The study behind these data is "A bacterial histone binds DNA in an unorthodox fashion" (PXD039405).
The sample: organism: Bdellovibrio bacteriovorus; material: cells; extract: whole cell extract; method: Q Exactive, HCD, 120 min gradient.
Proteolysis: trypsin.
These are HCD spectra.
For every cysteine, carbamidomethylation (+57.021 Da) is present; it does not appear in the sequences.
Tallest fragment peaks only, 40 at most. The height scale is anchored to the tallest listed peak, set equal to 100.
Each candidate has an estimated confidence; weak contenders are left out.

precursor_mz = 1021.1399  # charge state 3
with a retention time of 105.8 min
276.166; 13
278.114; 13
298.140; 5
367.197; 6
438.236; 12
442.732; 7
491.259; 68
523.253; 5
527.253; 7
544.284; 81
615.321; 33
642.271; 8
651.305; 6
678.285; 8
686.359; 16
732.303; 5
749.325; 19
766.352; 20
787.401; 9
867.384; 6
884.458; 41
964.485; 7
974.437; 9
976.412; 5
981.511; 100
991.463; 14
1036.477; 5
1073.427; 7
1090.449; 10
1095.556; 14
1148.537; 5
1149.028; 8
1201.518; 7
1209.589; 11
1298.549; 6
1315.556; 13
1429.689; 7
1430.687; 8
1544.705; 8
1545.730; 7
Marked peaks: 276.17 is y2 +TR, 544.28 is y5 +PGN, 615.32 is y6 +A, 686.36 is y7 +A, 787.40 is y8 +T, 884.46 is y9 +P, 442.73 is y9^2, 981.51 is y10 +P, 491.26 is y10^2, 1095.56 is y11 +N, 1209.59 is y12 +N, 1429.69 is y14 +GY, 1544.71 is y15 +N[Deamidated], 1148.54 is y24^2, 278.11 is b2 +YN, 766.35 is b7, 991.46 is b10 +PGA, 527.25 is y5-NH3, 964.49 is y10-NH3, 678.29 is b6-NH3, 749.33 is b7-NH3, 974.44 is b10-NH3, 298.14 is internal APE, 367.20 is internal PPTA, 438.24 is internal PPTAA, 523.25 is internal PGAPEA, 1430.69 is y14 M+1
Rank 1: YNVGFNAPGAPEAGATN[Deamidated]GYNNPPTAAPGNTR
Reliability: 85%
Lower-ranked matches: none found
Mods: deamidation on N17
Formula: C132H193N39O46
Matched intensity: 85%
Backbone bonds with an ion: 14 of 30
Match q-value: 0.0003
Order not fixed by the main ion series: Y1-N2, V3-A7, P8-A10, P11-T16, G18-Y19, P27-N29, T30-R31